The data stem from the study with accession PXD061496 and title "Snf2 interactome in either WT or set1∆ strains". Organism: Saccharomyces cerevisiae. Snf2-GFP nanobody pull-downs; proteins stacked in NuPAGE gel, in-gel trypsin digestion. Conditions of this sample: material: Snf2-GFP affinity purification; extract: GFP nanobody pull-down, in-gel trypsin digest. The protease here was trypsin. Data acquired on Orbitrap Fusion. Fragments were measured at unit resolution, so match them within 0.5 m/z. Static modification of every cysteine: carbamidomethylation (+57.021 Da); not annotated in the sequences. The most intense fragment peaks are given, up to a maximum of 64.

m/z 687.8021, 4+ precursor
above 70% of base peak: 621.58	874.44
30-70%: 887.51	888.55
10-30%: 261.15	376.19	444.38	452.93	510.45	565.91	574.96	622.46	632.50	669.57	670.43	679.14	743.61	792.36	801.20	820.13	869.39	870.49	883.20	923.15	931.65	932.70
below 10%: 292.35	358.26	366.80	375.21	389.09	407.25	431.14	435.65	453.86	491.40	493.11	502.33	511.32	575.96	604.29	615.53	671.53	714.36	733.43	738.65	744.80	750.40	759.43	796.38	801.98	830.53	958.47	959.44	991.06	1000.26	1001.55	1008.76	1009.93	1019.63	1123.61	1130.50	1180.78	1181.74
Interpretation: KYDEITHPPSTTDDEN[+0.9840]GDKNDNGGK (90%); else KYDEITHPPSTTDDENGDKNDN[+0.9840]GGK (5%)
Modifications: deamidation on N16
Elemental formula: C112H170N32O49
Bonds covered: 12 of 24
Protein: SWI/SNF complex subunit SWI3 (SWI3, P32591)
Residues the ladder does not order: K1-Y2, E4-T6, P9-D13, G17-K19, N20-D21, G23-K25
Labelled peaks (top candidate): y3 261.15, b2 292.35, y4 375.21, b3-H2O 389.09, b3 407.25, b7²⁺ 444.38, y9²⁺ 452.93, y10²⁺ 510.45, y11²⁺ 574.96, y6 604.29, y18³⁺ 621.58, y12²⁺ 632.50, y7-H2O 714.36, b6-NH3 733.43, b13²⁺ 743.61, b6 750.40, b14²⁺ 801.20, b7-H2O 869.39, y17²⁺ 883.20, b7 887.51, b7 isotope 888.55, b16²⁺ 923.15, y18²⁺ 931.65, y10-H2O 1001.55, y10 1019.63